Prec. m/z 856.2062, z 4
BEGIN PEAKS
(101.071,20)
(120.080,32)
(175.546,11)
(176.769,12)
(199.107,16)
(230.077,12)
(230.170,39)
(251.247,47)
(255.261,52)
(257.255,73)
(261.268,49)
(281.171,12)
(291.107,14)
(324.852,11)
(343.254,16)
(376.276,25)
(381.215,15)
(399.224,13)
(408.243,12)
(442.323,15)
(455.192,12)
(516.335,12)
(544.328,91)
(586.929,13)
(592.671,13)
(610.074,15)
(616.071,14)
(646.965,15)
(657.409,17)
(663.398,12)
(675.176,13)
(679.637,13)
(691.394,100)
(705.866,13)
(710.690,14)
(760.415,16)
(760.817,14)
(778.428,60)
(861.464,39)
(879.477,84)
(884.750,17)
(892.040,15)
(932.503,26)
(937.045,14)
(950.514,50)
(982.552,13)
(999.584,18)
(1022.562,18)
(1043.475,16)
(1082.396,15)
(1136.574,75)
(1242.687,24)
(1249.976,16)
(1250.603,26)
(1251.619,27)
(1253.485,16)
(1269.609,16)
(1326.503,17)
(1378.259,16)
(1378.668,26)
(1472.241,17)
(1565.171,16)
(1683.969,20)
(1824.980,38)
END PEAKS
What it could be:
1) (+229.16)-SQVFSTAADNQPTVTIQVLEGERPM(+15.99)TK(+229.16), 0.90
Calculated mass: 3420.7965 Da | Precursor error: -0.2 ppm | Bond coverage: 9 of 26 | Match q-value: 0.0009 | Measured neutral mass: 3420.796 Da | Order not fixed by the main ion series: S1-V3, A8-D9, P12-T26
Labelled peaks:
101.071 → immonium Q
120.080 → immonium F
199.107 → internal-PT
230.077 → internal-DN
230.170 → whole tag
376.276 → y1
399.224 → internal-PTVT
516.335 → a3
544.328 → b3
657.409 → y4-64
663.398 → a4
691.394 → b4
760.415 → b5-18
778.428 → b5
861.464 → b6-18
879.477 → b6
932.503 → b7-18
950.514 → b7
1022.562 → y16(2+)
1136.574 → b9
1250.603 → b10
1378.668 → b11

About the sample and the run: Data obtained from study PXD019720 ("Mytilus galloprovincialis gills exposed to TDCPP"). Material from Mytilus galloprovincialis was analysed. Conditions of this sample: run type: fraction series; material: gills; mixed conditions: control, solvent control (acetone) and TDCPP 10 µg/L at 7 and 28 days; extract: high pH reversed-phase peptide fraction; fraction: fraction 5. Cleavage enzyme: trypsin. These spectra were measured on LTQ Orbitrap Elite.